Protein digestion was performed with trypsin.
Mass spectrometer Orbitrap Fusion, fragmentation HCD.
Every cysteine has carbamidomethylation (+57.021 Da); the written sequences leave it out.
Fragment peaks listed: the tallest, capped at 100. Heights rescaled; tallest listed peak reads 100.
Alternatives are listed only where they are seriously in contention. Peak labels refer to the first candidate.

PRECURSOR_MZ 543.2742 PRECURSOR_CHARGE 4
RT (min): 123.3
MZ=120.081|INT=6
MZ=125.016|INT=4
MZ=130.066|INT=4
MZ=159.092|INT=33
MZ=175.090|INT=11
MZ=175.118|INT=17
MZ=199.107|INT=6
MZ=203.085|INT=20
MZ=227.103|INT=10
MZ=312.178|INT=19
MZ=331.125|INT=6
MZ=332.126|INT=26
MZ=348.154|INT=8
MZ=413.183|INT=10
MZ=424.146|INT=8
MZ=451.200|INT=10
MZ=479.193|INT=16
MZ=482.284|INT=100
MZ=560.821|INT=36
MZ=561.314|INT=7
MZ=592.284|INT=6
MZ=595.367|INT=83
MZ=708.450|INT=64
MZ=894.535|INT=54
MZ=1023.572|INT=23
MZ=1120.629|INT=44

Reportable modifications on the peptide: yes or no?
No, there is none to report.

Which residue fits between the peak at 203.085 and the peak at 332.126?
That is a gap of 129.041, so it matches glutamate (E) (residue mass 129.043).

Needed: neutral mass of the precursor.
(m/z − 1.00728) × 4 = 2169.068 Da.

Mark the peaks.
y1 +R 175.118
y2 +H 312.178
y4 +GL 482.284
y5 +L 595.367
y6 +L 708.450
y7 +W 894.535
y8 +E 1023.572
y9 +P 1120.629
y9^2+ 560.821
b2 +MA 203.085
b3 +E 332.126
b4 +F 479.193
b5 +L 592.284
a2 175.090
a4 451.200
int(PE-28) 199.107
int(PE) 227.103
int(TGGD) 331.125
int(AEF) 348.154
int(PEW) 413.183
immonium F 120.081
immonium W 159.092

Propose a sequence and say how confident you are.
MAEFLQTGGDPEWLLGLHR - almost certain

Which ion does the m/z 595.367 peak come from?
The peak at m/z 595.367 belongs to y5, i.e. the last 5 residues (LGLHR), charge 1+.

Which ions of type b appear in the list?
b2, b3, b4 and b5.

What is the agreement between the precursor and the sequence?
Error 0.0 ppm vs. calculated m/z 543.2742.